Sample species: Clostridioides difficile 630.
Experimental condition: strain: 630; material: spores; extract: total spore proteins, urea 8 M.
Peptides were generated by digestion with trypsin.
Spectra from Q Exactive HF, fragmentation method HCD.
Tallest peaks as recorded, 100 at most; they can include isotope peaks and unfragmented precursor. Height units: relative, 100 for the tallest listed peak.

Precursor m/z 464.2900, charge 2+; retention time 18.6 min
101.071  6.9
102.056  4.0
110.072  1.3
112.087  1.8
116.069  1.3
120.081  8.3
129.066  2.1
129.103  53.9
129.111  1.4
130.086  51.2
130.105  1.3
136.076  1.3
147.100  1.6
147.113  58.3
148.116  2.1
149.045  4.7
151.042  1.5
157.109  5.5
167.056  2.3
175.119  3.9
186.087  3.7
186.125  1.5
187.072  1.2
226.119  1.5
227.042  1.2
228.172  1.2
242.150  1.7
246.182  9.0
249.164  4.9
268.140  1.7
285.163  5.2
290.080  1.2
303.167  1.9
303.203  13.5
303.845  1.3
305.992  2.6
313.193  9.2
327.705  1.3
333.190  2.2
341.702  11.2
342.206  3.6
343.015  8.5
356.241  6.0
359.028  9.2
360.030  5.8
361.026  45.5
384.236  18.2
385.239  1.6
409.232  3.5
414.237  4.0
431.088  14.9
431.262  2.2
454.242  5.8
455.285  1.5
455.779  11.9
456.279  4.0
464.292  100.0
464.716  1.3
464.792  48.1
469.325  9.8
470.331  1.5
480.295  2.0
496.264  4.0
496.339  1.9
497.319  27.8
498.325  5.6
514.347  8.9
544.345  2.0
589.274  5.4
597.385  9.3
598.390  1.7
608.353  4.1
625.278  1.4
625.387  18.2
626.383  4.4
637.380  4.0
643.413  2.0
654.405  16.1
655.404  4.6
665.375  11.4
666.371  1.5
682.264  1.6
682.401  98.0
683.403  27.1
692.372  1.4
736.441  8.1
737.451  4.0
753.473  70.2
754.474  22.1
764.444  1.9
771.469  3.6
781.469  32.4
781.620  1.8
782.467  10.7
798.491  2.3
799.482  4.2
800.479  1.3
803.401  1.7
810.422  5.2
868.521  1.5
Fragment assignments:
147.11  y1
246.18  y2
303.20  y3
431.26  y4
544.35  y5
643.41  y6
771.47  y7
384.24  b3
497.32  b4
249.16  b4++
313.19  b5++
682.40  b6
341.70  b6++
781.47  b7
129.10  y1-H2O
130.09  y1-NH3
228.17  y2-H2O
414.24  y4-NH3
268.14  b2-NH3
480.30  b4-NH3
608.35  b5-NH3
665.38  b6-NH3
333.19  b6-NH3++
764.44  b7-NH3
356.24  a3
469.33  a4
654.41  a6
753.47  a7
455.29  prec-H2O++
455.78  prec-NH3++
464.29  prec++
186.09  int. QG
242.15  int. LQ
101.07  Q immonium
112.09  R-NH3 immonium
130.11  y1-H2O M+1
148.12  y1 M+1
342.21  b6++ M+1
385.24  b3 M+1
456.28  prec-NH3++ M+1
464.79  prec++ M+1
470.33  a4 M+1
498.33  b4 M+1
655.40  a6 M+1
683.40  b6 M+1
754.47  a7 M+1
782.47  b7 M+1
Peptide matches:
1. RQVLQGVK: 99%
Theoretical neutral mass: 926.5661 Da; Error: -0.8 ppm; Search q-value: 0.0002; Order taken from the database: none